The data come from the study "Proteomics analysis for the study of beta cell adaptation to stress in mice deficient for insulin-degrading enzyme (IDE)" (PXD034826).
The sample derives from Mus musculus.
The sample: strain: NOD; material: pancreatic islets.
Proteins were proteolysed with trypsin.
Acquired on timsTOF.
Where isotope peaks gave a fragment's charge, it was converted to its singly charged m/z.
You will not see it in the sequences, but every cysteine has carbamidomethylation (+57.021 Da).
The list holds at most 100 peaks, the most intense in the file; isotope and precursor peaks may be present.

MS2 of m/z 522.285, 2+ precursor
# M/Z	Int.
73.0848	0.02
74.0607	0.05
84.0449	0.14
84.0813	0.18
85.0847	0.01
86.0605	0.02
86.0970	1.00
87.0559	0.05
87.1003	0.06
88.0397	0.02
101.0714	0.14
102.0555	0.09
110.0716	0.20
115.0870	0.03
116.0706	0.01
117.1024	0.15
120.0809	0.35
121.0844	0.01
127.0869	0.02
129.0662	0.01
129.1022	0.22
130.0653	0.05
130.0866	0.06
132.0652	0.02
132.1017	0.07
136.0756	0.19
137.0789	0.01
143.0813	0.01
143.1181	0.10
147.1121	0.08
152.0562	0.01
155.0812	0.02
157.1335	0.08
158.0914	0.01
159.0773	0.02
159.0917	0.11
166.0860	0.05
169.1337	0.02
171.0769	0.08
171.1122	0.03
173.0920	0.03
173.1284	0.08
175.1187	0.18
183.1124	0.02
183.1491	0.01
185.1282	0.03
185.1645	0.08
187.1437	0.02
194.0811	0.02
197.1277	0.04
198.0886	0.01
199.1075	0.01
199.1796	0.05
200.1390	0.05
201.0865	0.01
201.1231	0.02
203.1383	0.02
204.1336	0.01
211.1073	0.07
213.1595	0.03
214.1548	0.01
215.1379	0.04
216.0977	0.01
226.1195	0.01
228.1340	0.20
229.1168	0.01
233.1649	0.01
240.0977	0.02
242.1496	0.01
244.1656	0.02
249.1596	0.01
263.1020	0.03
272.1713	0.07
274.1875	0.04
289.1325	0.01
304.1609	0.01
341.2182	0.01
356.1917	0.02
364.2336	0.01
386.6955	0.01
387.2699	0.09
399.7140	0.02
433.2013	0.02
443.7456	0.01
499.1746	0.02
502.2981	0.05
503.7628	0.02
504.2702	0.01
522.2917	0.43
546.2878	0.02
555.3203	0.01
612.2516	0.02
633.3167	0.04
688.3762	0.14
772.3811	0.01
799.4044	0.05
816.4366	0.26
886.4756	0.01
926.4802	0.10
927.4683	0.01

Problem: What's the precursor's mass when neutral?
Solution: The value is 1042.555 Da, the product of (m/z − 1.00728) and 2.

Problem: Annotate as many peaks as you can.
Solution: 84.0449 [Q-NH3 immonium], 86.0970 [L/I immonium], 87.1003 [L/I immonium iso1], 88.0397 [D immonium], 101.0714 [Q immonium], 158.0914 [y1-NH3], 159.0917 [W immonium], 175.1187 [y1], 200.1390 [a2], 211.1073 [b2-NH3], 228.1340 [b2], 274.1875 [y2], 356.1917 [b3], 387.2699 [y3], 399.7140 [y6-H2O++], 502.2981 [y4], 688.3762 [y5], 799.4044 [y6-NH3], 816.4366 [y6], 926.4802 [y7-H2O], 927.4683 [y7-NH3]

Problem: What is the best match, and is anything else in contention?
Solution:
- VQQWDIVR | 99%

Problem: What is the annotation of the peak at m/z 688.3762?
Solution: At m/z 688.3762: y5, corresponding to the last 5 residues (WDIVR), charge 1+.

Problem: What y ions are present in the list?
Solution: y1, y2, y3, y4, y5 and y6.

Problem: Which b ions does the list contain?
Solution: b2 and b3.

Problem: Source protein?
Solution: Transmembrane emp24 domain-containing protein 11 (Tmed11, Q9D2R4), residues 46 to 53.